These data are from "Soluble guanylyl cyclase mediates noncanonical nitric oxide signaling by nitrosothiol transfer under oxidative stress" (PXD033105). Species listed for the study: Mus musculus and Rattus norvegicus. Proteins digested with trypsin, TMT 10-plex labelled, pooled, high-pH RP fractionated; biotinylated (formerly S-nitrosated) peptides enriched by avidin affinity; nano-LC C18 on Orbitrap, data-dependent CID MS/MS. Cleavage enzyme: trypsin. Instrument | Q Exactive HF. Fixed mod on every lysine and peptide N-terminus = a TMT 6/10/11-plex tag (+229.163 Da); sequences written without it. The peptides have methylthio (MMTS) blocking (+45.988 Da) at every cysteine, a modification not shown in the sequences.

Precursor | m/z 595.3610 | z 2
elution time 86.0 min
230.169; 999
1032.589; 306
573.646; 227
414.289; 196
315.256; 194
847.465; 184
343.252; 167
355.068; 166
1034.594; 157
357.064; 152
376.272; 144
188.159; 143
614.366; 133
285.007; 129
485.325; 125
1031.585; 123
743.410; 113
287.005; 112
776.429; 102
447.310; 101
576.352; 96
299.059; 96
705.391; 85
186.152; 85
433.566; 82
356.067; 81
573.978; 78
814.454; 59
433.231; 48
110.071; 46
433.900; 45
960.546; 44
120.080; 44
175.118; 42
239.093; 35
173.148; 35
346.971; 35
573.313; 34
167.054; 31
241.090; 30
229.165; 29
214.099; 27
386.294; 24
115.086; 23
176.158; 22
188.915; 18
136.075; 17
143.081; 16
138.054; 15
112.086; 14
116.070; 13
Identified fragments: [(376.272, "y1"), (447.310, "y2"), (576.352, "y3"), (705.391, "y4"), (776.429, "y5"), (847.465, "y6"), (343.252, "b1"), (414.289, "b2"), (485.325, "b3"), (614.366, "b4"), (743.410, "b5"), (315.256, "a1"), (386.294, "a2"), (230.169, "whole tag")]
Call: LAAEEAK [almost certain, 99%]
PTMs: only the fixed ones; Elemental formula: C47[13C]8H94N10[15N]2O16; Theoretical neutral mass: 1188.7120 Da; Precursor error: -3.8 ppm; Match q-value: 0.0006; Protein: Induced myeloid leukemia cell differentiation protein Mcl-1 homolog (Mcl1, Q9Z1P3); Protein positions: 33-39; Species: Rattus norvegicus; Order not fixed by the main ion series: none